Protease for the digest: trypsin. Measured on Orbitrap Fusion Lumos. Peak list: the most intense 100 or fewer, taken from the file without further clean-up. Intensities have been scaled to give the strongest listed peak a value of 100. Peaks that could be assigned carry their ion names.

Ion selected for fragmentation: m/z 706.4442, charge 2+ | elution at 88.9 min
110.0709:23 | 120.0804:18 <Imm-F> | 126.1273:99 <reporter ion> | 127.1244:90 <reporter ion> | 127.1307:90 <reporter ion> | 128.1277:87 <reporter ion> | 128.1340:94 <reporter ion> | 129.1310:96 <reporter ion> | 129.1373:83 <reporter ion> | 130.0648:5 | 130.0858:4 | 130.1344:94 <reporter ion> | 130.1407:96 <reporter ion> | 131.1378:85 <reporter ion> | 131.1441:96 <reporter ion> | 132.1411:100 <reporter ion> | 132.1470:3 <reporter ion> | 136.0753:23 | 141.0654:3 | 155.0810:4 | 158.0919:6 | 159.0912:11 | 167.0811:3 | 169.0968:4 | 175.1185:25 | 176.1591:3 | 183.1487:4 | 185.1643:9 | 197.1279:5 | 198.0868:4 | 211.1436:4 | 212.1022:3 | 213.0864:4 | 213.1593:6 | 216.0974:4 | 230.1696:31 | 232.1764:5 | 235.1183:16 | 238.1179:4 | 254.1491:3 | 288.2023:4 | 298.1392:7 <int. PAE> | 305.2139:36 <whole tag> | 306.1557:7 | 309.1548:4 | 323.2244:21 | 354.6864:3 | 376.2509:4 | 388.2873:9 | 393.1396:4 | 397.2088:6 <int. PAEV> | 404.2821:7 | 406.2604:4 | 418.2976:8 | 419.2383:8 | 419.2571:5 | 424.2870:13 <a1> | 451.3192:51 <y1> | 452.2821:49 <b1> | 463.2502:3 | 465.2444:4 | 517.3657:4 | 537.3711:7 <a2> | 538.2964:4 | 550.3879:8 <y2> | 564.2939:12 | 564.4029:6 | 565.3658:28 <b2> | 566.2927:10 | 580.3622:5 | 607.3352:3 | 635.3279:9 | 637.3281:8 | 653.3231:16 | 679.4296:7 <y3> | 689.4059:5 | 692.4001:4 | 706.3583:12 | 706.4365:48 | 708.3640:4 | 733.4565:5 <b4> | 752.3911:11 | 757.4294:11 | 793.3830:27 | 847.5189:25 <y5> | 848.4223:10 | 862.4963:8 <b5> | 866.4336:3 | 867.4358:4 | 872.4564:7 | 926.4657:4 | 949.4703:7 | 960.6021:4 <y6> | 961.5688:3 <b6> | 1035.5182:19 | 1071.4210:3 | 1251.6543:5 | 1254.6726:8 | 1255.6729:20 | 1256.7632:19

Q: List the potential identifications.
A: [TMTpro]-FLPAEVK[TMTpro]
Reliability: 90%

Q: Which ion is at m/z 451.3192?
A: mz=451.3192; ion=y1; description=the last residue (K), charge 1+

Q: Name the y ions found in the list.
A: y1, y2, y3, y5 and y6.

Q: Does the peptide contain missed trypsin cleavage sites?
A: None.

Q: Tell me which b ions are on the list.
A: b1, b2, b4, b5 and b6.